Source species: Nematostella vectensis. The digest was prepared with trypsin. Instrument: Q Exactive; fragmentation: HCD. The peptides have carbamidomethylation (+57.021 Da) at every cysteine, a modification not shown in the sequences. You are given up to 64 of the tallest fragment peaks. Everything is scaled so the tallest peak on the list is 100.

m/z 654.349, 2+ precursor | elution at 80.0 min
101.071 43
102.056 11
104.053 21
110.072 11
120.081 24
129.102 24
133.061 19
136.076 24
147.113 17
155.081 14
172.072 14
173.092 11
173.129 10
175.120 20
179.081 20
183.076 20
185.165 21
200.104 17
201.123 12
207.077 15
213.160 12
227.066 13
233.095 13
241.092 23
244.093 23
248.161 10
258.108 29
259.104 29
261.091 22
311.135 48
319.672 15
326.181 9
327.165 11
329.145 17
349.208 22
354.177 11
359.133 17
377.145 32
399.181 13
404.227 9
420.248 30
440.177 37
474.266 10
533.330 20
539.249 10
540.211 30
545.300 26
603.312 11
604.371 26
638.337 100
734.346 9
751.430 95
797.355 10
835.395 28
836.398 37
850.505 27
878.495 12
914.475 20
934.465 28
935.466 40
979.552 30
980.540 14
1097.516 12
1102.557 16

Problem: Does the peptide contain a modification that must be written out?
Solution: Modifications to report: none.

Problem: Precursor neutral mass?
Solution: Using (m/z − 1.00728) × 2, the mass is 1306.683 Da.

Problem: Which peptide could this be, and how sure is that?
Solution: EAQEVFALATTK
How sure: confident, 99%

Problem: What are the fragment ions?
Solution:
147.113	y1
248.161	y2
349.208	y3
420.248	y4
533.330	y5
604.371	y6
751.430	y7
850.505	y8
979.552	y9
329.145	b3
129.102	y1-H2O
545.300	y10-H2O++
183.076	b2-H2O
311.135	b3-H2O
440.177	b4-H2O
539.249	b5-H2O
102.056	a1
173.092	a2
101.071	immonium Q
120.081	immonium F

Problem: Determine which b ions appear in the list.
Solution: b3.

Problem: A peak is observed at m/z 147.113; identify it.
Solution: The peak at m/z 147.113 comes from y1, that is, the last residue (K), charge 1+.

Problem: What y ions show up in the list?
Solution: y1, y2, y3, y4, y5, y6, y7, y8 and y9.